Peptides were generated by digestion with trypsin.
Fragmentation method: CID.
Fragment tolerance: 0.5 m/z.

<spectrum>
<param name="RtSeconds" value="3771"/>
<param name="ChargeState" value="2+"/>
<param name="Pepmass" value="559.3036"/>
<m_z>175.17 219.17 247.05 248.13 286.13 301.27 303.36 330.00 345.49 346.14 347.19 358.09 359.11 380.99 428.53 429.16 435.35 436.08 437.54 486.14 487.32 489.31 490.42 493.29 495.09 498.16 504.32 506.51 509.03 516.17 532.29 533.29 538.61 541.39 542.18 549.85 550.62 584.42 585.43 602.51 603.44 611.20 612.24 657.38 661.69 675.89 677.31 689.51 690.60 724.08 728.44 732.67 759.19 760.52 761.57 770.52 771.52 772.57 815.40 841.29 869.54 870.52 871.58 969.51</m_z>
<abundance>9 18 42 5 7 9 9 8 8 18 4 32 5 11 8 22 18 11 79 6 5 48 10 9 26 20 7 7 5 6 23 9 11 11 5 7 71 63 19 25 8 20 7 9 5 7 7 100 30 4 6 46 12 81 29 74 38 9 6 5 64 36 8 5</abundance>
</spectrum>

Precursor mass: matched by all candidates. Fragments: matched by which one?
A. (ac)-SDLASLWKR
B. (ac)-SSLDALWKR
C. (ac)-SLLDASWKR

A: (ac)-SDLASLWKR.

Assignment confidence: confident, 99%
Interpreted peaks:
689.51 → y5
760.52 → y6
437.54 → y7^2
550.62 → parent-H2O^2
489.31 → y3
358.09 → b3
690.60 → y5 M+1
761.57 → y6 M+1
495.09 → y8^2
602.51 → y4
429.16 → b4
498.16 → b5-H2O
611.20 → b6-H2O
380.99 → y6^2
490.42 → y3 M+1
303.36 → y2
175.17 → y1
603.44 → y4 M+1
345.49 → y5^2
612.24 → b6-H2O M+1
286.13 → y2-NH3
516.17 → b5
815.40 → b7
359.11 → b3 M+1